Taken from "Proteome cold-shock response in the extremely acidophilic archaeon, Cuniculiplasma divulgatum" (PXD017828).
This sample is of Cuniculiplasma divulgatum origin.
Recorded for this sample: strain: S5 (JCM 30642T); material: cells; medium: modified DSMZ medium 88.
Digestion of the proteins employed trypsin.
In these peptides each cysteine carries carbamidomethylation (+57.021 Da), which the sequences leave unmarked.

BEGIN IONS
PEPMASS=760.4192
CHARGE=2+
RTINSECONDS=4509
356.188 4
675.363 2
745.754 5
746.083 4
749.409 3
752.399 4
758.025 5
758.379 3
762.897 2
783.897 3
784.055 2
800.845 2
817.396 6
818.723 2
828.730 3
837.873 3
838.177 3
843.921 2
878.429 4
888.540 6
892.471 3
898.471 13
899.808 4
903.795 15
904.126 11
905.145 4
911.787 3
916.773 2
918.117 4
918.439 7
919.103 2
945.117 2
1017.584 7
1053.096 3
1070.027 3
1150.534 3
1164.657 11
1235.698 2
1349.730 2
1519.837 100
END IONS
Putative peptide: AVNAFESLTDIIVK (confidence 0.90)
Chemical formula: C69H114N16O22
Calculated mass: 1518.8294 Da
Explained intensity: 50%
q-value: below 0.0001
Protein match: Carbamate kinase (CPM_1714, A0A1N5WDG9)
Location: 29-42
Taxon: Cuniculiplasma divulgatum
Measured neutral mass: 1518.824 Da
Residues whose order the peaks leave open: A1-V2, S7-K14
Explained peaks:
356.188 b4
675.363 y12(2+)
888.540 y8
1017.584 y9
1164.657 y10
1235.698 y11
1349.730 y12
1519.837 precursor